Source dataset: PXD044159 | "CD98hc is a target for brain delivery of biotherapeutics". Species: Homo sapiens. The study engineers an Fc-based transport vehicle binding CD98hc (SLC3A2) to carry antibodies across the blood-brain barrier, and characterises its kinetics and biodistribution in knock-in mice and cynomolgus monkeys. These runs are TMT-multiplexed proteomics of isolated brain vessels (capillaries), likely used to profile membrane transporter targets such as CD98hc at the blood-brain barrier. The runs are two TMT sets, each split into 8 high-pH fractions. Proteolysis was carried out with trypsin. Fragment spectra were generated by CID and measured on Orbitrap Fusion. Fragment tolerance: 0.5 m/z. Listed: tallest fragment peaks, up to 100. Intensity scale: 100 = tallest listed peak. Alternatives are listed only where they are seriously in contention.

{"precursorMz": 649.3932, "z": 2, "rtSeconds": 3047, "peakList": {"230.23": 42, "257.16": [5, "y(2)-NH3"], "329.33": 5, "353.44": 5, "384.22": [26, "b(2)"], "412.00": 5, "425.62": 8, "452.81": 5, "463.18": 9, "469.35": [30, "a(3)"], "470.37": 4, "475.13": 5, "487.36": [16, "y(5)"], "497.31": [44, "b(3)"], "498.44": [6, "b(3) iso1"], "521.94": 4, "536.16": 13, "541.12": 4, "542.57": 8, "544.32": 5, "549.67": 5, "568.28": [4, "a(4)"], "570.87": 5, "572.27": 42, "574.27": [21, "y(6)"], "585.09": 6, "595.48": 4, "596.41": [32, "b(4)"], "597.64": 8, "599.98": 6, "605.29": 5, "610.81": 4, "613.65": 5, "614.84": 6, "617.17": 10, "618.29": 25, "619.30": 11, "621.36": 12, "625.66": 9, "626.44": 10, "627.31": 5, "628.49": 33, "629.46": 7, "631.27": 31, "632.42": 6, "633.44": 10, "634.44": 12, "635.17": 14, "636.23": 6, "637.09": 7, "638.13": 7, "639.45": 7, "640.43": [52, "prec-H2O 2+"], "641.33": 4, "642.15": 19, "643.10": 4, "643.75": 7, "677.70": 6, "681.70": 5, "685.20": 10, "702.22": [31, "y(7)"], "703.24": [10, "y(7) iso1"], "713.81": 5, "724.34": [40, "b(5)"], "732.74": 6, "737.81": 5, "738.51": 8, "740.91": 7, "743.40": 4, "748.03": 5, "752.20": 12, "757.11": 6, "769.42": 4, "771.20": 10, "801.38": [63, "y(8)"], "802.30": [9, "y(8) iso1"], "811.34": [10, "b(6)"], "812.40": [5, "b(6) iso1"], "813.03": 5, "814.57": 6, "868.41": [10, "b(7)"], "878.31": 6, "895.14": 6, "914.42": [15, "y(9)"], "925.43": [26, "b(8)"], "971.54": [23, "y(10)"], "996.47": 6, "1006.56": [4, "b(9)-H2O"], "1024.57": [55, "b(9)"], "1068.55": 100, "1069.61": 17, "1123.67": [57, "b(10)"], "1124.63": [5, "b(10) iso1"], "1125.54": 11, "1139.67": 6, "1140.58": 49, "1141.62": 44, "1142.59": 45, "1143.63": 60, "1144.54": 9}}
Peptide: [TMT6plex]-PGIVQSGGVVR, 99%
Modified residues: a TMT 6/10/11-plex tag on the N-terminus; Chemical formula: C54[13C]4H101N16[15N]O16; Error: +0.1 ppm; Backbone bonds with an ion: 10 of 10; Protein's organism: Homo sapiens; Precursor neutral mass: 1296.772 Da